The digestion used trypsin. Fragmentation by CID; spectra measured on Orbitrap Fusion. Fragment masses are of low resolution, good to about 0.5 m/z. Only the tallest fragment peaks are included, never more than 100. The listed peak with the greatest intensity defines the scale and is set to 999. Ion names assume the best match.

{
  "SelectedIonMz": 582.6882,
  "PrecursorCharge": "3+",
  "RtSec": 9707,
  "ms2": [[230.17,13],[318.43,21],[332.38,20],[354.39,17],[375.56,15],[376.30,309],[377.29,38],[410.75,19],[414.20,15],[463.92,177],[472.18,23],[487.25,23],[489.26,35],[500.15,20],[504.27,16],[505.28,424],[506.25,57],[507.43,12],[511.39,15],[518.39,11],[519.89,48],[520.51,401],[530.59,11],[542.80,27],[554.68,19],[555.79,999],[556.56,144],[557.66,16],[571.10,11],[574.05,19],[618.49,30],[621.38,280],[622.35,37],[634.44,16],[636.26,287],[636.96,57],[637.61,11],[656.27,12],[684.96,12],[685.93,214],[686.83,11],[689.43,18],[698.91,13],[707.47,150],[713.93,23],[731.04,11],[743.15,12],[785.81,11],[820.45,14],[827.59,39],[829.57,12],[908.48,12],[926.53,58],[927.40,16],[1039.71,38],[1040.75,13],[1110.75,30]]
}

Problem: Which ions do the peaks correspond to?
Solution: 376.30 (y1 +K[TMT6plex]) | 505.28 (y2 +E) | 636.26 (y3 +M) | 707.47 (y4 +A) | 472.18 (b2 +[TMT6plex]-EL) | 827.59 (b5 +LLE) | 926.53 (b6 +V) | 463.92 (b6 2+) | 1039.71 (b7 +L) | 520.51 (b7 2+) | 1110.75 (b8 +A) | 555.79 (b8 2+) | 621.38 (b9 2+ +M) | 487.25 (y2-H2O) | 618.49 (y3-H2O) | 377.29 (y1 13C) | 506.25 (y2 13C) | 927.40 (b6 13C) | 1040.75 (b7 13C)

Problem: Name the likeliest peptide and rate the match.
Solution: [TMT6plex]-ELLLEVLAMEK[TMT6plex] (0.99)